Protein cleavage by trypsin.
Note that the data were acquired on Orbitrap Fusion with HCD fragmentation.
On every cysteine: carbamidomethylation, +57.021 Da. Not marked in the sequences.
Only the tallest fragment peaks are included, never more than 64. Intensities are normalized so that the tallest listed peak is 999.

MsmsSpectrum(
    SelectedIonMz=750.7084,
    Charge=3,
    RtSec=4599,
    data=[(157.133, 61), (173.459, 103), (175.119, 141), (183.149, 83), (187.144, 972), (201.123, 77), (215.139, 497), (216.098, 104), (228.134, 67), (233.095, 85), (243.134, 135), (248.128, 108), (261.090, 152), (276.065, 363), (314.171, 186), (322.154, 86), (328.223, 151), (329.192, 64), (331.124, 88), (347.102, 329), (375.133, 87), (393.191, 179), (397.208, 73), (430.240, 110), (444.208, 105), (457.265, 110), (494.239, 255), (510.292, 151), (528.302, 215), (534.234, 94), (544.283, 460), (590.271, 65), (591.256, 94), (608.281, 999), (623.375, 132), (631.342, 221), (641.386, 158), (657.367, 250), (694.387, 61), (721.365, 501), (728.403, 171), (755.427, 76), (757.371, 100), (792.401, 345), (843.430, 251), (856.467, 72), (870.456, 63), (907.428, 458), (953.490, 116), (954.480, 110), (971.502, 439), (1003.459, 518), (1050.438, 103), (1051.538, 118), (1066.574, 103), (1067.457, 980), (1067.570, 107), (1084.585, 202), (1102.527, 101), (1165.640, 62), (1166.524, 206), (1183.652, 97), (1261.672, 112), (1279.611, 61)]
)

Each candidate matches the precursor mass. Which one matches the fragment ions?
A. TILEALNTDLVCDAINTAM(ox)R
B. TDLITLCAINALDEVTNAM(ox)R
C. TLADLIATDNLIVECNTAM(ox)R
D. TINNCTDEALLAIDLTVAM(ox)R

A (TILEALNTDLVCDAINTAM(ox)R). The counts of b and y ions that match are 21 for A, 4 for B, 6 for C and 4 for D.

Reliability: 99%
Marked peaks: y1 (175.119); y2 (322.154); y3 (393.191); y4 (494.239); y5 (608.281); y6 (721.365); y7 (792.401); y8 (907.428); y9 (1067.457); y9++ (534.234); y10 (1166.524); y11 (1279.611); b2 (215.139); b3 (328.223); b4 (457.265); b5 (528.302); b6 (641.386); b7 (755.427); b9 (971.502); b10 (1084.585); b11 (1183.652); y3-CH4SO (329.192); y4-CH4SO (430.240); y5-CH4SO (544.283); y5-H2O (590.271); y5-NH3 (591.256); y6-CH4SO (657.367); y7-CH4SO (728.403); y8-CH4SO (843.430); y9-CH4SO (1003.459); y9-NH3 (1050.438); y10-CH4SO (1102.527); b5-H2O (510.292); b6-H2O (623.375); b9-H2O (953.490); b9-NH3 (954.480); b10-H2O (1066.574); b11-H2O (1165.640); a2 (187.144); NT internal (216.098); LN internal (228.134); LE internal (243.134); CD internal (276.065); LEA internal (314.171); NTD internal (331.124); CDA internal (347.102); VCD internal (375.133); LNTD internal (444.208); b10-H2O 13C (1067.570)